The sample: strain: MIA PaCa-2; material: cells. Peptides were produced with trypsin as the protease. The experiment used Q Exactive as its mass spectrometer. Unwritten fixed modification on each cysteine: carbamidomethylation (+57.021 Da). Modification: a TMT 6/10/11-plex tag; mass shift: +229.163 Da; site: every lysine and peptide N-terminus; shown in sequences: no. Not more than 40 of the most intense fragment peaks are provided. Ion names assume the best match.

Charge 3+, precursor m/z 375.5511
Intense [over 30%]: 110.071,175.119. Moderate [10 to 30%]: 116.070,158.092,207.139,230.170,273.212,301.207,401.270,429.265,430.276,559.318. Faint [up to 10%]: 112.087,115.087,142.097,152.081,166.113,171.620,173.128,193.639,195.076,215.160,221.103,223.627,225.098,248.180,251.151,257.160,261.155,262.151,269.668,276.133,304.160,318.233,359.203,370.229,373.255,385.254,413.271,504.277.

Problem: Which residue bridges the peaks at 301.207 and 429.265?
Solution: The step is 128.058; glutamine (Q) has residue mass 128.059 and matches it.

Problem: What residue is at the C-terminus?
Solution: R, arginine.

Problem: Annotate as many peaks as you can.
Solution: 110.071 imm. H, 112.087 imm. R-NH3, 158.092 y1-NH3, 175.119 y1, 230.170 cleaved tag, 257.160 y2-NH3, 273.212 a1, 301.207 b1, 373.255 y3, 401.270 a2, 429.265 b2, 430.276 y4, 559.318 y5

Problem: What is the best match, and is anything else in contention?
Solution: AQHEGVVR - 0.99

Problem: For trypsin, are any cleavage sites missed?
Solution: There are none.